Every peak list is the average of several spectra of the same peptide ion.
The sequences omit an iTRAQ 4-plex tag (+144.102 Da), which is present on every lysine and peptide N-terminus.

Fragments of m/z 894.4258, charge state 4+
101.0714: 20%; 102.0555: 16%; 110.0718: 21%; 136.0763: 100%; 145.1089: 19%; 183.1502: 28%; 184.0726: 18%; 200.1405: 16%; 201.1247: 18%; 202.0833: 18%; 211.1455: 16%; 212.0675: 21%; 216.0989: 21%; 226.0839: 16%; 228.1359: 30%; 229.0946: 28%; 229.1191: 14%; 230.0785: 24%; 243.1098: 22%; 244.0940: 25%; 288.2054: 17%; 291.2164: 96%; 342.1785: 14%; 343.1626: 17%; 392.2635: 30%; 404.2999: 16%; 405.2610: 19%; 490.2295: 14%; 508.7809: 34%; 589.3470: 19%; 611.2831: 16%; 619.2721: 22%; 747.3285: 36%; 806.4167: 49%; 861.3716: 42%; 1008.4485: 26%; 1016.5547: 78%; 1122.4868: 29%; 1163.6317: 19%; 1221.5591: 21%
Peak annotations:
291.2164,y1+
392.2635,y2+
806.4167,y6+
1016.5547,y8+
508.7809,y8++
1163.6317,y9+
490.2295,b3+
619.2721,b4+
747.3285,b5+
861.3716,b6+
1008.4485,b7+
1122.4868,b8+
1221.5591,b9+
183.1502,PI-CO internal
200.1405,VQ-CO internal
201.1247,DL-CO internal
211.1455,PI internal
216.0989,QS internal
228.1359,VQ internal
229.0946,NN internal
229.1191,DL internal
243.1098,QN internal
244.0940,QD internal
342.1785,NVQ internal
343.1626,VQD internal
101.0714,imm. Q
102.0555,imm. E
136.0763,imm. Y
145.1089,whole tag
Peptide call: SEEEQNFNVQDVNQQSDLYFPIGNNETK
Match confidence: 0.90
Alternative assignments: none close
Chemical formula: C148[13C]6H232N40[15N]2O56 | Cleavages seen: 12 of 27 | Order not fixed by the main ion series: S1-E3, Q10-Y19, P21-I22, G23-E26

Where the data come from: Biological source: Plasmodium falciparum. The data were collected using HCD fragmentation.